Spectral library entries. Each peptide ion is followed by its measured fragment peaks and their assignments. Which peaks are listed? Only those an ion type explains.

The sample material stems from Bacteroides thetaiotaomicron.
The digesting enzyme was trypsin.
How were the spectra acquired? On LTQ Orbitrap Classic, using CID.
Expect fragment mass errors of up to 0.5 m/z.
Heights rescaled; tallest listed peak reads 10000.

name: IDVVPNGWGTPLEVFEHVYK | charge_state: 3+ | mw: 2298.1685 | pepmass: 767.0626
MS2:
328.1 (348) "b3"
427.2 (435) "b4"
881.2 (243) "b8"
882.3 (119) "b8 iso1"
937.1 (10000) "y16++"
986.6 (1245) "y17++ or b18-H2O++"
1036.2 (973) "y18++"
Confidence: very high

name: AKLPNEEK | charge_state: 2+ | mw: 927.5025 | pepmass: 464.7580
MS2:
200.2 (2588) "b2"
258.2 (804) "y2-H2O"
276.3 (927) "y2"
295.3 (1705) "b3-H2O"
313.3 (2195) "b3"
410.4 (396) "b4"
429.3 (627) "y7++"
598.3 (262) "y5-H2O"
599.5 (105) "y5-H2O iso1"
616.4 (9863) "y5"
617.4 (1749) "y5 iso1"
635.4 (260) "b6-H2O"
653.4 (1759) "b6"
654.4 (258) "b6 iso1"
711.4 (384) "y6-H2O"
729.5 (10000) "y6"
730.4 (1820) "y6 iso1"
782.5 (533) "b7"
Confidence: very high

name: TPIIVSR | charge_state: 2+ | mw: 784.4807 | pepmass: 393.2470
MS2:
171.1 (1439) "a2"
175.1 (400) "y1"
181.1 (254) "b2-H2O"
199.1 (3374) "b2"
262.2 (1392) "y2"
294.2 (2450) "b3-H2O"
312.2 (3357) "b3"
343.0 (9170) "y6++"
361.3 (10000) "y3"
362.3 (2133) "y3 iso1"
384.3 (6992) "p-H2O++"
407.4 (294) "b4-H2O"
425.3 (1475) "b4"
426.2 (488) "b4 iso1"
474.4 (8521) "y4"
475.4 (2467) "y4 iso1"
524.4 (511) "b5"
587.5 (9248) "y5"
588.4 (2388) "y5 iso1"
684.5 (417) "y6"
685.5 (194) "y6 iso1"
Confidence: very high